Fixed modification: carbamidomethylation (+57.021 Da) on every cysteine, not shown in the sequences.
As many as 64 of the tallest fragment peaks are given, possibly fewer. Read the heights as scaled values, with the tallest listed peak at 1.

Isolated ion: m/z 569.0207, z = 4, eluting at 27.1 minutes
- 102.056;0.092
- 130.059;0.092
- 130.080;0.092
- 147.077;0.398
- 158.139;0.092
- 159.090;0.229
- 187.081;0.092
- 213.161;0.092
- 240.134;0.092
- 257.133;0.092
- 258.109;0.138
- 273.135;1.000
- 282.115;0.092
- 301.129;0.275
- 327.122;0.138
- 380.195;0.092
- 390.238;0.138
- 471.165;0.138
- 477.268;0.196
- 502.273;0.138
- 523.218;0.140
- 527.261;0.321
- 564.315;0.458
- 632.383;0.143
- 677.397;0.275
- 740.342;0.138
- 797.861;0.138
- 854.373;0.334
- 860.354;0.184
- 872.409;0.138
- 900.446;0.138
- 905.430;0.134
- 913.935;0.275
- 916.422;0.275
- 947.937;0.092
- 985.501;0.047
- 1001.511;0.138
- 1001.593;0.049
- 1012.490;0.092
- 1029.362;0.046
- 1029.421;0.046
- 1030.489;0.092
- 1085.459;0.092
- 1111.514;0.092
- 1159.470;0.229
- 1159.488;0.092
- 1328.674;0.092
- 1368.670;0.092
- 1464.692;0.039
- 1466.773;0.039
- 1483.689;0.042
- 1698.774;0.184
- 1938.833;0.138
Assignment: NWGADSEERNILLEHFSQQ - 90%
Modifications: none; Chemical formula: C98H145N29O34; Calculated monoisotopic mass: 2272.0509 Da; Error: +1.2 ppm; Bonds covered: 5 of 18; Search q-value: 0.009; Measured neutral mass: 2272.054 Da
Peak annotations: 147.077 [y1]; 1001.511 [y8]; 301.129 [b2]; 523.218 [b9++]; 1159.470 [b10]; 258.109 [y2-NH3]; 913.935 [y15-H2O++]; 947.937 [b16-NH3++]; 273.135 [a2]; 380.195 [int(LEH)]; 527.261 [int(LEHF)]; 102.056 [imm. E]; 159.090 [imm. W]

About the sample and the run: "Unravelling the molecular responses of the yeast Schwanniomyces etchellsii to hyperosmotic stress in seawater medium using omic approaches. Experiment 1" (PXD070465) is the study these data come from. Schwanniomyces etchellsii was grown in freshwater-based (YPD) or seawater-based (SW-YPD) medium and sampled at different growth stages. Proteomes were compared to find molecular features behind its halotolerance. Experimental condition: organism: Schwanniomyces etchellsii; strain: CECT 11406; material: yeast cells. For digestion, trypsin was used. The mass spectrometer used for acquisition was TripleTOF 6600+.